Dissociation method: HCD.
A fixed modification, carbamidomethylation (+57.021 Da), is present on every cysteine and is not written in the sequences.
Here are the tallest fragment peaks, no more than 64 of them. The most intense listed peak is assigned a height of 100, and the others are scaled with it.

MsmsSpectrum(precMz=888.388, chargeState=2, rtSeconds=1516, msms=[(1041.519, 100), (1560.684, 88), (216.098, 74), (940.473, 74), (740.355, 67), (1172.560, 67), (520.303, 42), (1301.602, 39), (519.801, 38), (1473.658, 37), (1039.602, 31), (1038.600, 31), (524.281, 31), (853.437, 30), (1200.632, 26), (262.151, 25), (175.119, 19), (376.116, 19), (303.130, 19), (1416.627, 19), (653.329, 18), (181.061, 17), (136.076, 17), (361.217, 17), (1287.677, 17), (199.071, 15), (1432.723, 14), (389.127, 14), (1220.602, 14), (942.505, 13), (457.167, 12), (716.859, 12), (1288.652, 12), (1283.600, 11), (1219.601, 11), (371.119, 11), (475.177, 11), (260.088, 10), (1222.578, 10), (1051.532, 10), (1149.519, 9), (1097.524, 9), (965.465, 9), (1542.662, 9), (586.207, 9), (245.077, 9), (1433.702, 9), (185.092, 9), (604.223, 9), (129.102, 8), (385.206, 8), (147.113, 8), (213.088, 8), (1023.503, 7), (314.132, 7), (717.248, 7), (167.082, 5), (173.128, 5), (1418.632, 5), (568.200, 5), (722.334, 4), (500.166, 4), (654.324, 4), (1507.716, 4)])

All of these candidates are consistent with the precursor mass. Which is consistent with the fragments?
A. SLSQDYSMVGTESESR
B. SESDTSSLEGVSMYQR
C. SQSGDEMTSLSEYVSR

Answer: C

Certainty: 99%
Fragment matches: imm Y 136.076, y1 175.119, b2-NH3 199.071, b2 216.098, internal-DE 245.077, internal-SGD 260.088, y2 262.151, b3 303.130, y3 361.217, internal-DEM 376.116, internal-SGDE 389.127, b5-H2O 457.167, b5 475.177, y4 524.281, b6-H2O 586.207, b6 604.223, y5 653.329, b7-H2O 717.248, y6 740.355, y7 853.437, y8 940.473, y9-H2O 1023.503, y9 1041.519, y10 1172.560, y11-H2O 1283.600, y11 1301.602, y12 1416.627, y13 1473.658, y14-H2O 1542.662, y14 1560.684